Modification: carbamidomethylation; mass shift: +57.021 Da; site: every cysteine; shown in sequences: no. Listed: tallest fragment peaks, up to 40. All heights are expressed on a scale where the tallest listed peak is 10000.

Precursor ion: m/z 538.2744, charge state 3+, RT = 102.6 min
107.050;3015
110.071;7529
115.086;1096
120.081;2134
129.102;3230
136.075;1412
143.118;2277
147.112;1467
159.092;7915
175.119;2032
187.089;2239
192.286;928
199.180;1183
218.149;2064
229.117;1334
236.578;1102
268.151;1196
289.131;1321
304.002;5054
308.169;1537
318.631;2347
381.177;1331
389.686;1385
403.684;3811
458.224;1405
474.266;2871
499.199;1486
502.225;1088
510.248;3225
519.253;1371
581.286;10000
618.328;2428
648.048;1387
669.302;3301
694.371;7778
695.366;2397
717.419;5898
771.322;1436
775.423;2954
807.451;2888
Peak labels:
* 175.119 = y1 +R
* 510.248 = y4 +GFM
* 581.286 = y5 +A
* 694.371 = y6 +I
* 807.451 = y7 +L
* 308.169 = b3 +GIH
* 669.302 = b6 +TME
* 403.684 = b7(2+) +H
* 289.131 = y2-NH3
* 143.118 = a2
* 499.199 = internal-HTME
* 110.071 = imm H
* 120.081 = imm F
Sequence: GIHTMEHLIAGFMR
Assignment confidence: confident
Elemental formula: C71H113N21O18S2
Matched intensity: 44%
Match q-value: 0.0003
Source protein: S-ribosylhomocysteine lyase (ygaG, A0AAI8QHG8)
Position in protein: 52-65
Organism: Helicobacter cinaedi
Order not fixed by the main ion series: G1-H3, T4-E6, G11-M13

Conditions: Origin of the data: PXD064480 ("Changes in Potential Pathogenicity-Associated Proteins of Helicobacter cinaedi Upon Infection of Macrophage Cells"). The sample was prepared from Helicobacter cinaedi CCUG 18818 = ATCC BAA-847. Recorded for this sample: strain: ATCC BAA-847. Proteolysis was carried out with trypsin. Instrument of acquisition: Q Exactive HF.